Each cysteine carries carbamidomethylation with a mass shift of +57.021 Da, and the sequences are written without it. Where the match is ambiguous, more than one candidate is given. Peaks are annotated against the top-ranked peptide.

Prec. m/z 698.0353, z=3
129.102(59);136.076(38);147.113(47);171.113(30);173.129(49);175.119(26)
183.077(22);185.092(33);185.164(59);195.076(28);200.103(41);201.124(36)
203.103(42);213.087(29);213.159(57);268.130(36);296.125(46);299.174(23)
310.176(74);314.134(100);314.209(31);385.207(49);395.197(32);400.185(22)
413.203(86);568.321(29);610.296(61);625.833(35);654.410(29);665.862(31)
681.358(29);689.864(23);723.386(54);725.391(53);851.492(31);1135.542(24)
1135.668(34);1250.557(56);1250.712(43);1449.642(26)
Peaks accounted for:
y1-H2O 129.102
imm(Y) 136.076
y1 147.113
a2 203.103
b2-H2O 213.087
y4-H2O++ 268.130
int(VAQ) 299.174
y2 310.176
b3-H2O 314.134
int(TVL) 314.209
int(N(deam)GNI) 400.185
b4-H2O 413.203
y11++ 625.833
y12++ 689.864
Interpretation: ETTVLVAQN(deam)GNIKIGQDYK
Estimated confidence: very weak, 35%
Close rivals: ETTVLVAQNGN(deam)IKIGQDYK - very weak, 10%; ETTVLVAQNGNIKIGQ(deam)DYK - very weak, 5%
Neutral mass: 2091.084 Da

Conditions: Material from Homo sapiens was analysed. Sample details: clinical group: histologically normal; time: adult; material: frontal cortex; extract: basic reversed-phase peptide fractionation; method: basic reversed-phase fractionation, LTQ Orbitrap Elite; fraction: 21. The digest was prepared with trypsin. The fragments were produced by HCD.